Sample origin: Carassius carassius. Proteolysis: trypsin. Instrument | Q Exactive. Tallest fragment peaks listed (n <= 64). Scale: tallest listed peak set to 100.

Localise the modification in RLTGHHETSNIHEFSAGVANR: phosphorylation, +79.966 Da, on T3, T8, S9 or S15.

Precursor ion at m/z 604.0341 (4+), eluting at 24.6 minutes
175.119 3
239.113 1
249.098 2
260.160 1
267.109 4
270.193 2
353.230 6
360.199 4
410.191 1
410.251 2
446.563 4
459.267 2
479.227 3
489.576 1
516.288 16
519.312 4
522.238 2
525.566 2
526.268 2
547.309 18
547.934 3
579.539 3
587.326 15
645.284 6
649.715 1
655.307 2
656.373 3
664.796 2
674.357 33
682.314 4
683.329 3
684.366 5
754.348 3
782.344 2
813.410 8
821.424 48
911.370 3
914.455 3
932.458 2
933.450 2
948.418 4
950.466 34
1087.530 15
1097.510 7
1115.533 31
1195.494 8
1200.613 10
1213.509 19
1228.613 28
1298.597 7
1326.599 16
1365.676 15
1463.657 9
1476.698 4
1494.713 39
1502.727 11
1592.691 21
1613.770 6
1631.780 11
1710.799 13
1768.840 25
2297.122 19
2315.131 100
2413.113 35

The observation of y_14 at 1502.727, y_15 at 1631.780 and y_16 at 1768.840 is consistent with T3 and inconsistent with T8. y_14 at 1502.727, y_15 at 1631.780 and y_16 at 1768.840 can be matched with the modification on T3, but not with it on S9. On the basis of y_7 at 674.357, y_8 at 821.424 and y_9 at 950.466, the site that fits is T3, not S15. Site assignment: T3 (RLT[Phospho]GHHETSNIHEFSAGVANR).

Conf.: 0.99
Annotation:
- 821.424: y_8
- 1494.713: b_13-H3PO4
- 2413.113: parent
- 950.466: y_9
- 674.357: y_7
- 1115.533: b_10-H3PO4
- 1228.613: b_11-H3PO4
- 1768.840: y_16
- 1592.691: b_13
- 1213.509: b_10
- 547.309: b_5-H3PO4
- 516.288: y_5
- 1326.599: b_11
- 587.326: y_6
- 1365.676: b_12-H3PO4
- 1087.530: y_10
- 1502.727: y_14
- 1631.780: y_15
- 1200.613: y_11
- 1463.657: b_12
- 813.410: b_7-H3PO4
- 1195.494: b_10-H2O
- 1298.597: a_11
- 645.284: b_5
- 1613.770: y_15-H2O
- 353.230: b_3-H3PO4
- 684.366: b_6-H3PO4
- 360.199: y_3
- 267.109: HE internal
- 579.539: parent-H3PO4^4+
- 754.348: a_6
- 175.119: y_1
- 914.455: b_8-H3PO4
- 270.193: b_2
- 459.267: y_4
- 782.344: b_6
- 933.450: y_9-NH3
- 932.458: y_9-H2O
- 410.251: b_4-H3PO4
- 249.098: HE-H2O internal
- 239.113: HE-CO internal